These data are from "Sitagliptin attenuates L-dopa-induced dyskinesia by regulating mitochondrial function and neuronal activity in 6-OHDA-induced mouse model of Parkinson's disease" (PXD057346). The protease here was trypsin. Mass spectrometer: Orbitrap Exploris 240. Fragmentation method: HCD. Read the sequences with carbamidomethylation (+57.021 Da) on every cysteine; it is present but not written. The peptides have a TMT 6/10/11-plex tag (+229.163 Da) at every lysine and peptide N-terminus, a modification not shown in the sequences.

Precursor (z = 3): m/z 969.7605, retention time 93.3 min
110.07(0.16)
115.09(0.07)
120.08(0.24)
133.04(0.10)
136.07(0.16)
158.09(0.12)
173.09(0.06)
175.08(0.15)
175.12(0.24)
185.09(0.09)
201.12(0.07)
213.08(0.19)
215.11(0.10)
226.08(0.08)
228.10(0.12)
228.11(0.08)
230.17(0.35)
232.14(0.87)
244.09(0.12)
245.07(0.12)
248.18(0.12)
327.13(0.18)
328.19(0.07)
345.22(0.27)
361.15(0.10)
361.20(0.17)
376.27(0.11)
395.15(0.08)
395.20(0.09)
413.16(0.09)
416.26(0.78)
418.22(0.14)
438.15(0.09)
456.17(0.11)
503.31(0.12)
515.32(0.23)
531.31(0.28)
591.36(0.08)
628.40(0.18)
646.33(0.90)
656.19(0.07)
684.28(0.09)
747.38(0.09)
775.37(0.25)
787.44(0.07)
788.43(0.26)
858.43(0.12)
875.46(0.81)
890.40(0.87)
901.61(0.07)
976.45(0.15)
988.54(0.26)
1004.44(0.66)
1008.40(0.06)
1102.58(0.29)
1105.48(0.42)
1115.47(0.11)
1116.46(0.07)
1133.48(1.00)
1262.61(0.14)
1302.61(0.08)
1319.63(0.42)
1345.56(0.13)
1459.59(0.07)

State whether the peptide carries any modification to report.
No reportable modification.

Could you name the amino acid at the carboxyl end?
Arginine, R.

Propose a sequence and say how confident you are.
MGLDEDNEPDNEGCNLSCLVAIGR
Probability correct: 99%
Lower-ranked matches: none

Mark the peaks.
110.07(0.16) unknown
115.09(0.07) unknown
120.08(0.24) unknown
133.04(0.10) immonium C(cam)
136.07(0.16) unknown
158.09(0.12) y1-NH3
173.09(0.06) unknown
175.08(0.15) unknown
175.12(0.24) y1
185.09(0.09) internal PD-CO
201.12(0.07) internal LS
213.08(0.19) internal PD
215.11(0.10) y2-NH3
226.08(0.08) internal NE-H2O
228.10(0.12) unknown
228.11(0.08) unknown
230.17(0.35) intact tag
232.14(0.87) y2
244.09(0.12) internal NE
245.07(0.12) internal DE
248.18(0.12) unknown
327.13(0.18) internal PDN
328.19(0.07) y3-NH3
345.22(0.27) y3
361.15(0.10) internal LSC
361.20(0.17) b1
376.27(0.11) unknown
395.15(0.08) unknown
395.20(0.09) unknown
413.16(0.09) unknown
416.26(0.78) y4
418.22(0.14) b2
438.15(0.09) unknown
456.17(0.11) internal DNEP
503.31(0.12) a3
515.32(0.23) y5
531.31(0.28) b3
591.36(0.08) unknown
628.40(0.18) y6
646.33(0.90) b4
656.19(0.07) unknown
684.28(0.09) unknown
747.38(0.09) a5
775.37(0.25) b5
787.44(0.07) unknown
788.43(0.26) y7
858.43(0.12) y8-NH3
875.46(0.81) y8
890.40(0.87) b6
901.61(0.07) unknown
976.45(0.15) a7
988.54(0.26) y9
1004.44(0.66) b7
1008.40(0.06) unknown
1102.58(0.29) y10
1105.48(0.42) a8
1115.47(0.11) b8-H2O
1116.46(0.07) b8-NH3
1133.48(1.00) b8
1262.61(0.14) y11
1302.61(0.08) y12-NH3
1319.63(0.42) y12
1345.56(0.13) b10
1459.59(0.07) b11

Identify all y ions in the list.
y1, y2, y3, y4, y5, y6, y7, y8, y9, y10, y11 and y12.

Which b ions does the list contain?
b1, b2, b3, b4, b5, b6, b7, b8, b10 and b11.

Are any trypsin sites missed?
Missed cleavages: none.